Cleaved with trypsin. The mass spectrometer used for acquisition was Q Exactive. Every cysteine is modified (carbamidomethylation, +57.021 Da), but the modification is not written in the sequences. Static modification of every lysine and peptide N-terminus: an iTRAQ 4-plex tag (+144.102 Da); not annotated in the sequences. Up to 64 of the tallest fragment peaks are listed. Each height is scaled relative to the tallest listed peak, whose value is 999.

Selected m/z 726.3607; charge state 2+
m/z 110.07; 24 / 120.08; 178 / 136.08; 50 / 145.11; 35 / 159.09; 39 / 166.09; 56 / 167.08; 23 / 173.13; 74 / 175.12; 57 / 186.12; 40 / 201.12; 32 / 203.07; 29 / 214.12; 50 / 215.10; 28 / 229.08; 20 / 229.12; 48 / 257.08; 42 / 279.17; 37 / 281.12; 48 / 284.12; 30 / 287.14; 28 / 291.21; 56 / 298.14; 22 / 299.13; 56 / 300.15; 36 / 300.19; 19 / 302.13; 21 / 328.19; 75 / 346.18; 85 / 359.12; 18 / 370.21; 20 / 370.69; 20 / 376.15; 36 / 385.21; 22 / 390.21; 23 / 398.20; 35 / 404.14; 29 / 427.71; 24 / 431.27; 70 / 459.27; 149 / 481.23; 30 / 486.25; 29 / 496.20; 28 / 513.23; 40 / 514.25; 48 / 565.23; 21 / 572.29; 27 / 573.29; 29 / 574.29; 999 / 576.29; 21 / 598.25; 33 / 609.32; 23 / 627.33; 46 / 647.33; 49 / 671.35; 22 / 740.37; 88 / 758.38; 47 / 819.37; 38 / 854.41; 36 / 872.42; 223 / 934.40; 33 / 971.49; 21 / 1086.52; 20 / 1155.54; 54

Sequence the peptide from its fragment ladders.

Since the precursor at m/z 726.3607 has charge 2+, its neutral mass is 1450.707 Da.

y ions, from the C-terminus, starting at water plus a proton (19.018):
y1 166.09: +147.07 = F
y2 279.17: +113.08 = L/I
y4 481.23: +202.06 = maybe A + M, or D + S; order not shown
Difference between MH+ and the last y ion: 970.48 = a gap, left open

b series, read from the N-terminus, beginning at a proton (1.007):
b2 346.18: +345.17 = maybe N + S, after taking off the terminal +144.10; order not shown
b3 459.27: +113.09 = L/I
b4 574.29: +115.02 = D
b5 671.35: +97.06 = P
b6 758.38: +87.03 = S
b7 872.42: +114.04 = N
b8 971.49: +99.07 = V
b9 1086.52: +115.03 = D
What is left from the last b ion to MH+ less water: 347.18 = a gap, left open

Joining the ladders at b 1086.52 and y 279.17: 87.03 = S

These singly charged ions give only part of the sequence: [345.17 Da]LDPSNVDSLF. Read L as L or I.

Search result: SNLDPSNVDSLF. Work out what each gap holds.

345.17: [iTRAQ4plex]-SN, 345.177 by calculation
Calculated mass 1450.706 Da; observed 1450.707 Da.

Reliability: 0.99
Labelled peaks: {"Imm-F": 120.08, "whole tag": 145.11, "y1": 166.09, "internal SL-CO": 173.13, "internal NV-CO": 186.12, "internal SL": 201.12, "internal DS": 203.07, "internal NV": 214.12, "internal VD": 215.10, "internal LD": 229.12, "y2": 279.17, "internal PSN-H2O": 281.12, "internal VDS-H2O": 284.12, "internal PSN": 299.13, "internal VDS": 302.13, "b2": 346.18, "internal PSNV": 398.20, "a3": 431.27, "b3": 459.27, "y4": 481.23, "internal PSNVD": 513.23, "b4": 574.29, "b5": 671.35, "b6-H2O": 740.37, "b6": 758.38, "b7-H2O": 854.41, "b7": 872.42, "b8": 971.49, "b9": 1086.52, "b10-H2O": 1155.54}